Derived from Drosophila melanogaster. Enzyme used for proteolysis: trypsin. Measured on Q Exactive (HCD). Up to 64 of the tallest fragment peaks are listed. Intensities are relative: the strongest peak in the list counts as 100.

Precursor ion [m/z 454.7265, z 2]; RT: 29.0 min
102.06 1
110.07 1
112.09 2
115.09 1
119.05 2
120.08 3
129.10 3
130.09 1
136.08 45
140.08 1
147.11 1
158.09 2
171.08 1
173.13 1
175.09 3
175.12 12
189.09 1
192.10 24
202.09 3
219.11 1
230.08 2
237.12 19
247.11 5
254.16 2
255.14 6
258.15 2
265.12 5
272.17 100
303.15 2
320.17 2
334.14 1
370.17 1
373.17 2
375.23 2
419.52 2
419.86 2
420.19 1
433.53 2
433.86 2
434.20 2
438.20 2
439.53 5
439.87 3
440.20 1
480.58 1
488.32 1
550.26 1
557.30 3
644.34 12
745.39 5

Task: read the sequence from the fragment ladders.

Neutral precursor mass: 907.438 Da, from m/z 454.7265 at charge 2+.

y ions read from the C-terminal end; the starting point is water plus a proton (19.018):
y1 175.12: +156.10 = R
y2 272.17: +97.05 = P
y? 557.30: +285.13 = a gap, perhaps E + R, or V + W
y? 644.34: +87.04 = S
y? 745.39: +101.05 = T
The whole peptide (MH+) lies 163.06 above the last y ion, matching Y

Result: YTS[285.13 Da]PR, incomplete where a mass is shown.

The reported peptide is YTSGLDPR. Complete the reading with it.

- GLD: calculated 285.132, observed 285.13
The peptide's calculated mass is 907.440 Da.

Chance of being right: 99%
Ion assignments: 175.12: y1+; 272.17: y2+; 557.30: y5+; 644.34: y6+; 745.39: y7+; 265.12: b2+; 158.09: y1-NH3+; 254.16: y2-H2O+; 255.14: y2-NH3+; 370.17: y3-NH3+; 247.11: b2-H2O+; 334.14: b3-H2O+; 237.12: a2+; 171.08: int. TS-H2O; 189.09: int. TS; 258.15: int. SGL; 373.17: int. SGLD; 112.09: immonium R-NH3; 136.08: immonium Y